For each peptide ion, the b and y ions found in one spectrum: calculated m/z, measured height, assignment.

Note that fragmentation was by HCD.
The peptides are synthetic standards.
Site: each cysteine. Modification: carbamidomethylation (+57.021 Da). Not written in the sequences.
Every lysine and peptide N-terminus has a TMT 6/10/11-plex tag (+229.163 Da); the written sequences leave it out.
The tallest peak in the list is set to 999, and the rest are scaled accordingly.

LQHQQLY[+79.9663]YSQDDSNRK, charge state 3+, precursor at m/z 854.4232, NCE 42
266.692:30 = y2²⁺
304.690:90 = b3²⁺
323.714:50 = y3²⁺
343.254:799 = b1
367.230:689 = y4²⁺
368.719:539 = b4²⁺
376.276:559 = y1
424.743:529 = y5²⁺
432.748:769 = b5²⁺
471.313:999 = b2
482.256:50 = y6²⁺
489.290:190 = b6²⁺
589.802:60 = y8²⁺
608.372:549 = b3
610.805:110 = b7²⁺
671.333:140 = y9²⁺
733.452:370 = y4
736.430:310 = b4
792.848:50 = y10²⁺
848.479:230 = y5
864.489:180 = b5
963.506:90 = y6
977.573:120 = b6
1091.564:50 = y7
1178.596:150 = y8
1341.660:100 = y9

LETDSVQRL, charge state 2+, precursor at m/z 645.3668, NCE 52
132.102:90 = y1
288.203:140 = y2
343.254:509 = b1
416.262:60 = y3
472.297:460 = b2
515.330:30 = y4
573.345:150 = b3
602.362:230 = y5
688.371:999 = b4
717.389:20 = y6
775.404:250 = b5
818.437:30 = y7
874.472:20 = b6
947.479:20 = y8

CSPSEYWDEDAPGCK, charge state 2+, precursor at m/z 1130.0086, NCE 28
376.276:140 = y1
390.201:200 = b1
477.233:230 = b2
536.306:30 = y2
593.328:30 = y3
661.318:30 = b4
690.381:659 = y4
761.418:999 = y5
790.360:170 = b5
876.445:90 = y6
891.896:20 = y13²⁺
935.412:30 = y14²⁺
953.424:140 = b6
1005.487:230 = y7
1120.514:110 = y8
1139.503:70 = b7
1254.530:210 = b8
1306.594:60 = y9
1383.572:20 = b9
1469.657:30 = y10
1498.599:260 = b10
1569.636:80 = b11

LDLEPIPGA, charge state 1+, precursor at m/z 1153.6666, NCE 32
244.129:210 = y3
343.254:110 = b1
454.266:20 = y5
458.281:460 = b2
571.365:270 = b3
700.408:999 = b4
797.461:450 = b5
910.545:519 = b6
1064.619:30 = b8

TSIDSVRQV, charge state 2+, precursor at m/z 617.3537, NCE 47
118.086:40 = y1
246.145:70 = y2
331.218:260 = b1
402.246:110 = y3
418.250:430 = b2
494.785:70 = b7²⁺
501.314:60 = y4
531.334:190 = b3
558.814:20 = b8²⁺
588.346:539 = y5
646.361:999 = b4
703.373:80 = y6
733.393:450 = b5
816.457:20 = y7
832.461:90 = b6
903.489:60 = y8

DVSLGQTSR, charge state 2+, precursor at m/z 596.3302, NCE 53
175.119:509 = y1
262.151:150 = y2
345.197:999 = b1
363.199:70 = y3
444.266:410 = b2
531.298:719 = b3
548.279:60 = y5
644.382:110 = b4
701.403:190 = b5
847.463:90 = y8